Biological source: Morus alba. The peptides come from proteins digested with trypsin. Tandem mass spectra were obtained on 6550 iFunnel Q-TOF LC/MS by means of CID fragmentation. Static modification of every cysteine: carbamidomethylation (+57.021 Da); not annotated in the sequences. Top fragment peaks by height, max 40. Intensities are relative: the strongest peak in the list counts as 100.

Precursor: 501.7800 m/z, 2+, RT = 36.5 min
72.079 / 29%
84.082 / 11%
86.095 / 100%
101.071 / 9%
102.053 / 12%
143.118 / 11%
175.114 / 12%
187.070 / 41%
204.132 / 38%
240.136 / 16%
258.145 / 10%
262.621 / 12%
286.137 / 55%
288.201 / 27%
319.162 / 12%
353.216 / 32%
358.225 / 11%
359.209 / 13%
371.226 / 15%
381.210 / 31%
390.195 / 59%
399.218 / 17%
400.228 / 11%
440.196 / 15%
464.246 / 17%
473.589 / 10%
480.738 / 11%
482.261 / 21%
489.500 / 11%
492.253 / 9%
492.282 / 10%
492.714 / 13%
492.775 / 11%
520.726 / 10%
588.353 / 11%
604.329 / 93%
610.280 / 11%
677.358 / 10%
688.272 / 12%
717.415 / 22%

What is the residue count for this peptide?
Residues: 10.

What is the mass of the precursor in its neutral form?
First m/z − 1.00728, then × 2: 1001.545 Da.

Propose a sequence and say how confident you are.
- EGVITIADGK, 0.99

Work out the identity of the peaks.
- y2+, 204.13
- y3+, 319.16
- y4+, 390.20
- y6+, 604.33
- y7+, 717.42
- y7++, 359.21
- b2+, 187.07
- b3+, 286.14
- b4+, 399.22
- y8-NH3++, 400.23
- b4-H2O+, 381.21
- b5-H2O+, 482.26
- a1+, 102.05
- a3+, 258.15
- a4+, 371.23
- prec-H2O++, 492.78
- imm(V), 72.08
- imm(K-NH3), 84.08
- imm(L/I), 86.10

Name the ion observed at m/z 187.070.
m/z 187.070 represents b2+, namely the first 2 residues (EG), charge 1+.

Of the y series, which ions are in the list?
y2, y3, y4, y6 and y7.

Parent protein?
Chaperonin CPN60-2 (L484_015157, W9SB24, Morus notabilis), residues 203 to 212.